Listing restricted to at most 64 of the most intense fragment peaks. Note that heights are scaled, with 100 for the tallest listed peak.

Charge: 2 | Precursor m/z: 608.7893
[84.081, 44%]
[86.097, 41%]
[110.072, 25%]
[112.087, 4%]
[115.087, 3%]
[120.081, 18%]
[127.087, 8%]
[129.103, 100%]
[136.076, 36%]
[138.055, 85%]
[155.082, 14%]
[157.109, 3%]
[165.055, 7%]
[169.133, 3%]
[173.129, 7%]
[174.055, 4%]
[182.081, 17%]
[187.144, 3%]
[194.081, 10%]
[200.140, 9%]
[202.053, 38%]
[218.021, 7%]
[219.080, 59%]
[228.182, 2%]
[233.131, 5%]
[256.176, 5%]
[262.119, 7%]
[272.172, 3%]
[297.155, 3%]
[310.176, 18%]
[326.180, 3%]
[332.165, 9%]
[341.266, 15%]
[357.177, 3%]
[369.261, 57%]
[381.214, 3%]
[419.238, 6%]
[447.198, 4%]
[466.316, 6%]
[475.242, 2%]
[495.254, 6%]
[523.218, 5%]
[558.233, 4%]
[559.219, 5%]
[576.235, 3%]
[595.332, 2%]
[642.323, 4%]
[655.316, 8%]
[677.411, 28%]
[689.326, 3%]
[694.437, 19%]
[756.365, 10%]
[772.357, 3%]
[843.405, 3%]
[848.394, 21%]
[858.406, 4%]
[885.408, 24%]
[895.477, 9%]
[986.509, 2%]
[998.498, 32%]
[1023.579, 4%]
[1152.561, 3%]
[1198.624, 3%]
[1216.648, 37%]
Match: AM[+15.9949]IENFNAKY, probability 99%
Elemental formula: C54H81N13O17S; Precursor mass error: +3.8 ppm; Share of listed intensity explained: 37%; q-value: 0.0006; Measured neutral mass: 1215.564 Da; Residues whose order the peaks leave open: A1-M2
Peak labels:
[84.081, 44%] Imm-K-NH3
[86.097, 41%] Imm-L/I
[110.072, 25%] ?
[112.087, 4%] ?
[115.087, 3%] ?
[120.081, 18%] Imm-F
[127.087, 8%] ?
[129.103, 100%] ?
[136.076, 36%] Imm-Y
[138.055, 85%] ?
[155.082, 14%] b2-CH4SO+
[157.109, 3%] ?
[165.055, 7%] ?
[169.133, 3%] ?
[173.129, 7%] ?
[174.055, 4%] ?
[182.081, 17%] y1+
[187.144, 3%] ?
[194.081, 10%] ?
[200.140, 9%] ?
[202.053, 38%] ?
[218.021, 7%] ?
[219.080, 59%] b2+
[228.182, 2%] ?
[233.131, 5%] ?
[256.176, 5%] ?
[262.119, 7%] ?
[272.172, 3%] ?
[297.155, 3%] ?
[310.176, 18%] y2+
[326.180, 3%] ?
[332.165, 9%] b3+
[341.266, 15%] ?
[357.177, 3%] internal-IEN
[369.261, 57%] ?
[381.214, 3%] y3+
[419.238, 6%] ?
[447.198, 4%] internal-NFNA
[466.316, 6%] ?
[475.242, 2%] ?
[495.254, 6%] y4+
[523.218, 5%] ?
[558.233, 4%] ?
[559.219, 5%] ?
[576.235, 3%] ?
[595.332, 2%] ?
[642.323, 4%] y5+
[655.316, 8%] ?
[677.411, 28%] ?
[689.326, 3%] ?
[694.437, 19%] ?
[756.365, 10%] y6+
[772.357, 3%] b7-CH4SO+
[843.405, 3%] b8-CH4SO+
[848.394, 21%] ?
[858.406, 4%] ?
[885.408, 24%] y7+
[895.477, 9%] ?
[986.509, 2%] ?
[998.498, 32%] y8+
[1023.579, 4%] ?
[1152.561, 3%] ?
[1198.624, 3%] ?
[1216.648, 37%] ?

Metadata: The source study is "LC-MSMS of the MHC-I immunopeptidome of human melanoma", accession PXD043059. The sample analysed here came from Homo sapiens. Sample details: extract: MHC class I immunoprecipitated peptides. Proteolytic digestion was not part of the sample preparation. Data acquired on orbitrap.